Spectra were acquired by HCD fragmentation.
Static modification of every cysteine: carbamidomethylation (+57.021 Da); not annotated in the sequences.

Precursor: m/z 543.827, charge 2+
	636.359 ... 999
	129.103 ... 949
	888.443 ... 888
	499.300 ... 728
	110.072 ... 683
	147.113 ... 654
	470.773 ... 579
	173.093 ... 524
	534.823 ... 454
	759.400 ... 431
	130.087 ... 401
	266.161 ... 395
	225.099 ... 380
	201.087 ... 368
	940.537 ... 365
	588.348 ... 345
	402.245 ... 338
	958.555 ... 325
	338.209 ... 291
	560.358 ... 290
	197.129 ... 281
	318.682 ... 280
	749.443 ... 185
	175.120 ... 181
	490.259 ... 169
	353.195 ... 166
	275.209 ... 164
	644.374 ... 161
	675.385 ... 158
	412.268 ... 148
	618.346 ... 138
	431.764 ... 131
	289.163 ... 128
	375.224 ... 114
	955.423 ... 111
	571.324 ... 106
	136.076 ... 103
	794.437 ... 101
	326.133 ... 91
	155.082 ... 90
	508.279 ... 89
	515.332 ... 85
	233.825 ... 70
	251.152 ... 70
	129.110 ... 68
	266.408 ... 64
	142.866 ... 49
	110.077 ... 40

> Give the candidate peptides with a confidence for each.
[-17.0265]-QILLHSHKK
Probability: 99%
Also possible: none close

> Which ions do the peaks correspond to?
{"y5": 636.359, "y1-18": 129.103, "y4": 499.300, "immonium H": 110.072, "y1": 147.113, "b8(2+)": 470.773, "p-18(2+)": 534.823, "y1-17": 130.087, "HK internal": 266.161, "HS internal": 225.099, "b8": 940.537, "b5": 588.348, "b3": 338.209, "a5": 560.358, "a2": 197.129, "y5(2+)": 318.682, "y6": 749.443, "SHK internal": 353.195, "y2": 275.209, "b6": 675.385, "y3": 412.268, "y5-18": 618.346, "y7(2+)": 431.764, "y6(2+)": 375.224, "b5-17": 571.324, "b7-18": 794.437, "LH internal": 251.152}